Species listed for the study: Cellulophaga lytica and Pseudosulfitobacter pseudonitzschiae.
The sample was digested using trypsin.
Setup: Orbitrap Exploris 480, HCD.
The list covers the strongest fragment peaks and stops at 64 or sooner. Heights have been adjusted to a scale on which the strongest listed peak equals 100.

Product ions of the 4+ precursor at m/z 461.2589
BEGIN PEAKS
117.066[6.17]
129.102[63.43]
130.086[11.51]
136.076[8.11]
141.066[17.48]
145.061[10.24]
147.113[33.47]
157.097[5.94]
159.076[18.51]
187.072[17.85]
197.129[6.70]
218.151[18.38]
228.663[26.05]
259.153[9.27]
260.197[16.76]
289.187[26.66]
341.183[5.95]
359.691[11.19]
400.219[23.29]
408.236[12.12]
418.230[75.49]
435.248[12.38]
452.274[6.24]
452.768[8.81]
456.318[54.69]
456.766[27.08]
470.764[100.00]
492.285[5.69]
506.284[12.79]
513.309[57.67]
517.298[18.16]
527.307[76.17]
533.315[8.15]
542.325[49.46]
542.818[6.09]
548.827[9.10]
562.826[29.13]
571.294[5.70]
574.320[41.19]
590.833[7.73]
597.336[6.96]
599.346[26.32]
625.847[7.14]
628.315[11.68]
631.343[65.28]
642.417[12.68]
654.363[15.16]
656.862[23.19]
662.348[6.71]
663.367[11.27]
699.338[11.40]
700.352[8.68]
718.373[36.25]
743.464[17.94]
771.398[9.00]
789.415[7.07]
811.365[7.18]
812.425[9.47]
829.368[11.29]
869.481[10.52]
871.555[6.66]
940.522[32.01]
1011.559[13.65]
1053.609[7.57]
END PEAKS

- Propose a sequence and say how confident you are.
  {"LKQRVEDALASGGVEAAK": "confident, 99%"}

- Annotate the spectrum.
  y1 (147.113), y2 (218.151), y3 (289.187), y4 (418.230), y5 (517.298), y5^2 (259.153), y6 (574.320), y7 (631.343), y8 (718.373), y8^2 (359.691), y9 (789.415), b7 (869.481), b7^2 (435.248), b8 (940.522), b8^2 (470.764), b9 (1053.609), b9^2 (527.307), b10^2 (562.826), b13^2 (663.367), y1-H2O (129.102), y1-NH3 (130.086), y4-H2O (400.219), y9-H2O (771.398), b11-H2O^2 (597.336), b12-H2O^2 (625.847), b13-H2O^2 (654.363), internal-SG-CO (117.066), internal-AS-H2O (141.066), internal-SG (145.061), internal-GV (157.097), internal-AS (159.076)
Another precursor seems to contribute: ADNPDKTSVPVLK [z=3] - b2 (187.072), y2 (260.197), y4 (456.318), y6 (642.417), y7 (743.464), b8 (829.368)